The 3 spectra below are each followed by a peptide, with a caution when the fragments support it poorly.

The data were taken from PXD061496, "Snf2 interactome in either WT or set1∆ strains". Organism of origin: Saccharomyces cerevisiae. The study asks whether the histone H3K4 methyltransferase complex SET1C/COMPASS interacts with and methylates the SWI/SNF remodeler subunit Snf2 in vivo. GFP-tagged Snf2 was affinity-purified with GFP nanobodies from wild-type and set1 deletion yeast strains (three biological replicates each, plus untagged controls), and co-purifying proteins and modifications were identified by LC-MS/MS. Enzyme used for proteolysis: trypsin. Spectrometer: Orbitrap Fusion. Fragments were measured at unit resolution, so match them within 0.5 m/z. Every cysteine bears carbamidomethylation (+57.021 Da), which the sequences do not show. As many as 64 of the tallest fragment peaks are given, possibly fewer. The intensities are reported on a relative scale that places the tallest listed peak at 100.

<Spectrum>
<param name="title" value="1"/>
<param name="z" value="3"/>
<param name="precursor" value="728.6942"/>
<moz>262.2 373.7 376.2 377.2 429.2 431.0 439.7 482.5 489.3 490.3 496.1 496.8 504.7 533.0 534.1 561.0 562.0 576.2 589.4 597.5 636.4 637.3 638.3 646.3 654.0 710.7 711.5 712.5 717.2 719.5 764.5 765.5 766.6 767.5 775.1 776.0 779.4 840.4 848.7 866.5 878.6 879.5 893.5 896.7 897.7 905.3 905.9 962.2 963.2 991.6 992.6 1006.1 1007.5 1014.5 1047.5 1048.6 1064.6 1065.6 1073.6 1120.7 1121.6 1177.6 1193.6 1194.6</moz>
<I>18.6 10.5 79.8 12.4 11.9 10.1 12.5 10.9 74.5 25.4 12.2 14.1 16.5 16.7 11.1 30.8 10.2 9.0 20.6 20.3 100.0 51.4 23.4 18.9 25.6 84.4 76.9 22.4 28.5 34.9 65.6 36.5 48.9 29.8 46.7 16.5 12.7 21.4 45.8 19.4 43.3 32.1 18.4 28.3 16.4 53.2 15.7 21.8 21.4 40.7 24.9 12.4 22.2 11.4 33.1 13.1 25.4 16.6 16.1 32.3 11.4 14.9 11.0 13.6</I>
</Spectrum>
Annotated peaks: {"262.2": "y2", "878.6": "y8", "489.3": "y9++", "1193.6": "y11", "597.5": "y11++", "991.6": "b8", "654.0": "b11++", "710.7": "b12++", "962.2": "b17++", "992.6": "b8 M+1"}
Hits:
* Q(+0.98)TKIYKEVSEVIDDGESSR 0.70

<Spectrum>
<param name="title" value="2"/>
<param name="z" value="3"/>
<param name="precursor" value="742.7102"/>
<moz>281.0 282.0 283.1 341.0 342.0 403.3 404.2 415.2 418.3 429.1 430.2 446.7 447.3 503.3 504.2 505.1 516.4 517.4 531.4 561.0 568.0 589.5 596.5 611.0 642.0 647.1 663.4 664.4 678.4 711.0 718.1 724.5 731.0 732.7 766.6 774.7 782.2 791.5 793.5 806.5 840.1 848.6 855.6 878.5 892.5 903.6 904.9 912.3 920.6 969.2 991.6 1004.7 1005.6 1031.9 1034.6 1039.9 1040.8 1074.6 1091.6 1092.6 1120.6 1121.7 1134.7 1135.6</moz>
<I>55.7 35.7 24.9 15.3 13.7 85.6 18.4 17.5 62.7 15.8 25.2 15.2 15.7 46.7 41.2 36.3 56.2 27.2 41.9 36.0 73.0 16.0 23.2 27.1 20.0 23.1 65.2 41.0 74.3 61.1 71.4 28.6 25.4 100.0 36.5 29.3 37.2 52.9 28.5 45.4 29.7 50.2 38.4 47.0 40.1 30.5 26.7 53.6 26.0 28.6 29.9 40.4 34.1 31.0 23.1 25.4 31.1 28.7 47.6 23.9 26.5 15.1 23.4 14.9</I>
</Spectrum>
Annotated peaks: none made
Hits: unknown

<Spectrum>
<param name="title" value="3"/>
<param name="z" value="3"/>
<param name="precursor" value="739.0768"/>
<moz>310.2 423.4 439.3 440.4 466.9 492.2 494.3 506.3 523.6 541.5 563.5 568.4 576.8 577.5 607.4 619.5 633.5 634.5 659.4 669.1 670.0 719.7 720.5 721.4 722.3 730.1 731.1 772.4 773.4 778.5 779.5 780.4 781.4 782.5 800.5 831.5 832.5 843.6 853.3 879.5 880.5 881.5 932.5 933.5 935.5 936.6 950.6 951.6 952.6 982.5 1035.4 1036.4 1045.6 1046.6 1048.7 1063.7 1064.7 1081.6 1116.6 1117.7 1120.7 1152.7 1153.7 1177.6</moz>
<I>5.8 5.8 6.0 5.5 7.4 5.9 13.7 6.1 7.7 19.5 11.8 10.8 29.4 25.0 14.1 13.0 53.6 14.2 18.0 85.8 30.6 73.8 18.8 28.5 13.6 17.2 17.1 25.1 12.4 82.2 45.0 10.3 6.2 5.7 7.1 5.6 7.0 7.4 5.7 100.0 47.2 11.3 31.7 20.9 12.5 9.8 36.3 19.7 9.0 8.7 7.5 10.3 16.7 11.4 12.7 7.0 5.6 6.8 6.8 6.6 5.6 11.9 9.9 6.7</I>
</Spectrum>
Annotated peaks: none made
Hits: unknown